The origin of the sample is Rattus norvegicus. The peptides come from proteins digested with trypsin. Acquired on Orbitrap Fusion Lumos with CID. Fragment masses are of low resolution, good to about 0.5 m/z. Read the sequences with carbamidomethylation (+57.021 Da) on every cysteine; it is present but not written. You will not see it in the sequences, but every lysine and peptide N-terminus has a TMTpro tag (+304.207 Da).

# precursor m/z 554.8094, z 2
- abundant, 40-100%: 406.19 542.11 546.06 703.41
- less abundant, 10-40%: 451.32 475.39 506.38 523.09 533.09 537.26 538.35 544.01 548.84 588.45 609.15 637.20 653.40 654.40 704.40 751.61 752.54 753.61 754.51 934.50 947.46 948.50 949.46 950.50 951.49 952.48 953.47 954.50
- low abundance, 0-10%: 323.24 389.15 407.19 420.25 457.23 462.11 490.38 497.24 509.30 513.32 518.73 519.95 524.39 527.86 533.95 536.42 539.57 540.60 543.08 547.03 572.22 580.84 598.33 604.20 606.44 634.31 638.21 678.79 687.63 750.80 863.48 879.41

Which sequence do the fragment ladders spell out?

Neutral precursor mass: 1107.604 Da, from m/z 554.8094 at charge 2+.

b series, N-terminal end first, starting from the mass of a proton (1.007):
b2 475.39: +474.38 = possibly A + V, or G + L/I, after taking off the terminal +304.21 (order not shown)
b3 588.45: +113.06 = L/I
b4 703.41: +114.96 = D
b5 863.48: +160.07 = C(+57.02)
b6 934.50: +71.02 = A
Subtracting water and the last b ion from MH+: 156.10 = R

Together the steps give [474.38 Da]LDCAR, with each open stretch written as its mass. L is written for L/I.

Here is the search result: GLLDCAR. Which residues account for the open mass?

(tmtpro)-GL weighs 474.313, for the gap of 474.38.
The peptide's calculated mass is 1107.603 Da.

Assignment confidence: 90%
Marked peaks: 389.15: y3-NH3, 406.19: y3, 407.19: y3 M+1, 457.23: b2-H2O, 475.39: b2, 546.06: precursor-H2O++, 588.45: b3, 634.31: y5, 703.41: b4, 704.40: b4 M+1, 863.48: b5, 934.50: b6